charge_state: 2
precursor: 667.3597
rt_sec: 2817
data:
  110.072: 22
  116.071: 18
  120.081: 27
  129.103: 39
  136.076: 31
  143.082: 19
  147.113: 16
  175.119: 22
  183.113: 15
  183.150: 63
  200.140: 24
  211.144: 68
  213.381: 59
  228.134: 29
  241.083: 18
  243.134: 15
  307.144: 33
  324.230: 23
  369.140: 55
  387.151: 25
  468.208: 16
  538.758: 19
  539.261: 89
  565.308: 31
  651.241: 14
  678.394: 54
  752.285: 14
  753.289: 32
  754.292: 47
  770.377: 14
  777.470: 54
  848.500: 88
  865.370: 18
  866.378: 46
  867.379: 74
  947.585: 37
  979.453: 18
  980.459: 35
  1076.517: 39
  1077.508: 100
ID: EEQVAVIYAGVR 99%
Elemental formula: C59H96N16O19
Monoisotopic mass: 1332.7038 Da
Precursor mass error: +0.8 ppm
Intensity explained: 29%
Cleavages seen: 6 of 11
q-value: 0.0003
Source protein: ATP synthase subunit alpha (atp5fa1, Q08BA1)
Position in protein: 481-492
Protein's organism: Danio rerio
Neutral mass: 1332.705 Da
Cleavage: one end was not made by the enzyme
Residues the ladder does not order: E1-Q3, Y8-V11
Fragment assignments:
175.119	y1
565.308	y5
678.394	y6
777.470	y7
848.500	y8
387.151	b3
241.083	b2-H2O
369.140	b3-H2O
468.208	b4-H2O
228.134	internal AGV
136.076	imm Y

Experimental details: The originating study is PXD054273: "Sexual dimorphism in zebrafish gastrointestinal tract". Taxon: Danio rerio. Conditions of this sample: material: gastrointestinal tract. Proteins were subjected to digestion with trypsin. Mass spectrometer: Q Exactive HF. Fragmentation method: HCD.